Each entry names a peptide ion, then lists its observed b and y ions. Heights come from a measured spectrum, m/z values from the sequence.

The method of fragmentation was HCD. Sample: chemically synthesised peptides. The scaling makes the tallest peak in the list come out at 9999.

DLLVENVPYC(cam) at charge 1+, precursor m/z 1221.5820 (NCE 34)
179.0485  1803 = y1; 229.1183  5170 = b2; 342.1118  2462 = y2; 342.2024  9999 = b3
439.1646  7367 = y3; 441.2708  3210 = b4; 538.2330  547 = y4; 570.3134  1455 = b5
684.3563  1130 = b6; 783.4247  1994 = b7; 880.4775  27 = b8

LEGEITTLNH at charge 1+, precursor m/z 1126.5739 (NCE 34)
156.0768  9799 = y1; 243.1339  6025 = b2; 270.1197  9999 = y2; 300.1554  5859 = b3
383.2037  6401 = y3; 429.1980  9447 = b4; 484.2514  7138 = y4; 542.2820  2575 = b5
585.2991  3781 = y5; 643.3297  971 = b6; 698.3832  1128 = y6; 744.3774  1344 = b7
857.4615  313 = b8; 884.4472  769 = y8; 971.5044  403 = b9; 1013.4898  399 = y9

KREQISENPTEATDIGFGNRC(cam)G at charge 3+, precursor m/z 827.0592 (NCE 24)
493.2567  1346 = b8²⁺; 506.2140  1322 = y4; 563.2355  2700 = y5; 592.3069  2639 = b10²⁺
656.8282  5297 = b11²⁺; 692.3468  3955 = b12²⁺; 710.3039  2185 = y6; 742.8706  3679 = b13²⁺
747.8357  2077 = y14²⁺; 767.3253  9999 = y7; 800.3841  9027 = b14²⁺; 856.9261  8944 = b15²⁺
880.4094  3159 = y8; 958.9711  2319 = b17²⁺; 985.5061  2319 = b8; 995.4363  2218 = y9
1096.4840  1948 = y10; 1167.5211  2798 = y11; 1296.5637  1406 = y12

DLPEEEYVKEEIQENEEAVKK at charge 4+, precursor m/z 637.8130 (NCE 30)
147.1128  726 = y1; 223.1603  245 = y4²⁺; 229.1183  1925 = b2; 275.2078  632 = y2
374.2762  156 = y3; 409.2243  392 = y7²⁺; 445.3133  440 = y4; 537.7749  314 = y9²⁺
574.3559  609 = y5; 594.3170  345 = y10²⁺; 698.6794  365 = y17³⁺; 703.3985  535 = y6
723.3596  420 = y12²⁺; 741.6936  476 = y18³⁺; 774.0446  9999 = y19³⁺; 787.4070  463 = y13²⁺
817.4414  773 = y7; 836.9412  366 = y14²⁺; 918.4729  419 = y15²⁺; 946.4840  925 = y8
982.9942  461 = y16²⁺; 1047.5155  816 = y17²⁺; 1074.5426  533 = y9; 1112.0367  532 = y18²⁺

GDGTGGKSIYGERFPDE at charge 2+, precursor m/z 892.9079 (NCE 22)
331.1248  149 = b4; 360.1401  1021 = y3; 388.1463  174 = b5; 445.1678  222 = b6
507.2086  538 = y4; 573.2627  1166 = b7; 639.8073  178 = b13²⁺; 660.2947  471 = b8
663.3097  716 = y5; 670.8277  203 = y11²⁺; 699.3384  457 = y12²⁺; 713.3415  883 = b14²⁺
727.8492  820 = y13²⁺; 761.8679  265 = b15²⁺; 773.3788  1152 = b9; 778.3730  514 = y14²⁺
792.3522  232 = y6; 806.8837  9999 = y15²⁺; 819.3813  5766 = b16²⁺; 849.3737  1423 = y7
864.3972  162 = y16²⁺; 936.4421  931 = b10; 993.4636  126 = b11; 1012.4371  1709 = y8
1122.5062  423 = b12; 1125.5211  542 = y9; 1212.5531  1723 = y10; 1278.6073  225 = b13
1340.6481  154 = y11; 1397.6696  148 = y12; 1425.6757  348 = b14; 1454.6910  205 = y13